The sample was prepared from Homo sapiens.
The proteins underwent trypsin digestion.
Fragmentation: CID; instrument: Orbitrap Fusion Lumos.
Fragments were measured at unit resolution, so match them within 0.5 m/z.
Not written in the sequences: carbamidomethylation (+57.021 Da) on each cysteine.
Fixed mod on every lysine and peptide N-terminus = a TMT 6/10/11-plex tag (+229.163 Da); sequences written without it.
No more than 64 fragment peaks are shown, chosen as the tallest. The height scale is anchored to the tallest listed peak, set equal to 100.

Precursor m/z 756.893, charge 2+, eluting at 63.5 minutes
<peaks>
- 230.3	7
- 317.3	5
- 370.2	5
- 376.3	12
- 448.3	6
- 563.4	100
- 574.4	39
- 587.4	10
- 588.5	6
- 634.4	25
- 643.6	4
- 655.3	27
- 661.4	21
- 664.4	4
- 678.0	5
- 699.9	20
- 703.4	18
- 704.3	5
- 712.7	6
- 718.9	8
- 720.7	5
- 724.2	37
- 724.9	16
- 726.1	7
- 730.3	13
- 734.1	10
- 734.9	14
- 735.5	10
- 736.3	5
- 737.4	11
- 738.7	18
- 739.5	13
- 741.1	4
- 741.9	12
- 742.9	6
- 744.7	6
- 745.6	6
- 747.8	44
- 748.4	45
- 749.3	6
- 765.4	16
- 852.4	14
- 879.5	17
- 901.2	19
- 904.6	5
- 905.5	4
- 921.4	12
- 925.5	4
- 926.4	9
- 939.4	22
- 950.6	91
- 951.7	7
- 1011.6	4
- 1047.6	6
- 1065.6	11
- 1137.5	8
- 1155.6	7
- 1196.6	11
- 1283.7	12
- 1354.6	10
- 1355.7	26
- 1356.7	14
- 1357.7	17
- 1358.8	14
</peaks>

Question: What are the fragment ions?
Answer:
376.3 → y1
574.4 → y3
661.4 → y4
879.5 → y6
950.6 → y7
1065.6 → y8
1196.6 → y9
317.3 → b1
448.3 → b2
563.4 → b3
634.4 → b4
765.4 → b5
852.4 → b6
939.4 → b7
1137.5 → b9
643.6 → y4-H2O
1047.6 → y8-H2O
921.4 → b7-H2O
737.4 → a5
747.8 → precursor-H2O++
951.7 → y7 M+1

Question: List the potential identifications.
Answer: {"SMDAMSSPTK": "99%"}

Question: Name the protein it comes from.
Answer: Microtubule-actin cross-linking factor 1, isoforms 1/2/3/4/5 (MACF1, Q9UPN3), residues 4490 to 4499.

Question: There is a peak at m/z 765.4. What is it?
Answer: That's b5 at m/z 765.4, in other words the first 5 residues (SMDAM), charge 1+.

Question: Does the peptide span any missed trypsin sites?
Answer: Zero missed sites.

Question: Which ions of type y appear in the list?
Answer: y1, y3, y4, y6, y7, y8 and y9.